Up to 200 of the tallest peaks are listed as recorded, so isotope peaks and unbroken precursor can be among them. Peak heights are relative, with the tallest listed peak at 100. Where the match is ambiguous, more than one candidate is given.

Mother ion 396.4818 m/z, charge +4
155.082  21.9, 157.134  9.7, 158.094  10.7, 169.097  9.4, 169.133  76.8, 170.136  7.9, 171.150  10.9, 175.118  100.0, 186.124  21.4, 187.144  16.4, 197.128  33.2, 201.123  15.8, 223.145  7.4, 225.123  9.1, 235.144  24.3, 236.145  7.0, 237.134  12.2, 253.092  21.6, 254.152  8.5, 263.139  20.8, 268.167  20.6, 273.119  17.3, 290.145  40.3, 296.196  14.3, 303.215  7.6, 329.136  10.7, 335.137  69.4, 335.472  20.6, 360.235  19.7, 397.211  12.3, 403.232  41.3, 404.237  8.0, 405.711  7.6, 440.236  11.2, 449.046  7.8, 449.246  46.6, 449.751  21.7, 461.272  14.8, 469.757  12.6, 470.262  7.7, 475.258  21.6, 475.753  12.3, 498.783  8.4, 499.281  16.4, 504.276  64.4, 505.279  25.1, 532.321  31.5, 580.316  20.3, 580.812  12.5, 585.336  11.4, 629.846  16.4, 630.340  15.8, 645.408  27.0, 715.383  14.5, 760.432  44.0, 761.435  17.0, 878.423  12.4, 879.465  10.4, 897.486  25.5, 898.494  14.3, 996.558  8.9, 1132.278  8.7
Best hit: KPVVYVHDLATGKR (almost certain)
Modifications: none
Elemental formula: C72H119N21O19
Calculated mass: 1581.8991 Da
Matched intensity: 41%
Bonds covered: 10 of 13
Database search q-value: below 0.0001
Taxon: Cupriavidus metallidurans
Measured neutral mass: 1581.898 Da
Order taken from the database: K1-V3, A10-T11
Annotation: {"158.094": "y_1-NH3", "175.118": "y_1", "254.152": "y_7(3+)", "296.196": "internal PVV", "303.215": "y_2", "360.235": "y_3", "403.232": "b_7-H2O(2+)", "440.236": "y_8-H2O(2+)", "449.246": "y_8(2+)", "449.751": "y_8(2+) isotope", "469.757": "b_8(2+)", "470.262": "b_8(2+) isotope", "498.783": "y_9(2+)", "532.321": "y_5", "580.316": "y_10(2+)", "629.846": "y_11(2+)", "645.408": "y_6", "760.432": "y_7", "761.435": "y_7 isotope", "879.465": "y_8-H2O", "897.486": "y_8", "898.494": "y_8 isotope", "996.558": "y_9"}

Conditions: The origin of the sample is Cupriavidus metallidurans CH34. Recorded for this sample: medium: Tris-buffered mineral salt medium with sodium gluconate. The protease here was trypsin. Spectra from Orbitrap Exploris 480, fragmentation method HCD.